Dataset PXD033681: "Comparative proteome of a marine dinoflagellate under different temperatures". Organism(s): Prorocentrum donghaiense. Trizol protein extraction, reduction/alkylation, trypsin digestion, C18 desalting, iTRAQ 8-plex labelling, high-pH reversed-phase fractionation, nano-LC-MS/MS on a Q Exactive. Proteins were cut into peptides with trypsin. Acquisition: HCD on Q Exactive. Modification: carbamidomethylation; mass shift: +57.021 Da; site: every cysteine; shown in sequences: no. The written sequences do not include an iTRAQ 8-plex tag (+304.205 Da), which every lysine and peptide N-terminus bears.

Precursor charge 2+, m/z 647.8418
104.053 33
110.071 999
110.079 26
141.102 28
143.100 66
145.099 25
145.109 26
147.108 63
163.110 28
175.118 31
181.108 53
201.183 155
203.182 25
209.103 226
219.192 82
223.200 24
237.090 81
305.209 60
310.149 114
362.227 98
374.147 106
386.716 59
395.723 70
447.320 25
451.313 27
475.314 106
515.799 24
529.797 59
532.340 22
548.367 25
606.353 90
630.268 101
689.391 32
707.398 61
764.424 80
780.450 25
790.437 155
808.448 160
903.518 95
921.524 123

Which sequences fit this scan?
GLMTTIHAM[Oxidation] (secure)

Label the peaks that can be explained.
104.05 is Imm-M; 110.07 is Imm-H; 181.11 is int HA-CO; 209.10 is int HA; 237.09 is y2+; 305.21 is cleaved tag; 310.15 is y3-CH4SO+; 362.23 is b1+; 374.15 is y3+; 447.32 is a2+; 475.31 is b2+; 529.80 is b7++; 606.35 is b3+; 689.39 is b4-H2O+; 707.40 is b4+; 780.45 is a5+; 790.44 is b5-H2O+; 808.45 is b5+; 903.52 is b6-H2O+; 921.52 is b6+

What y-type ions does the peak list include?
y2 and y3.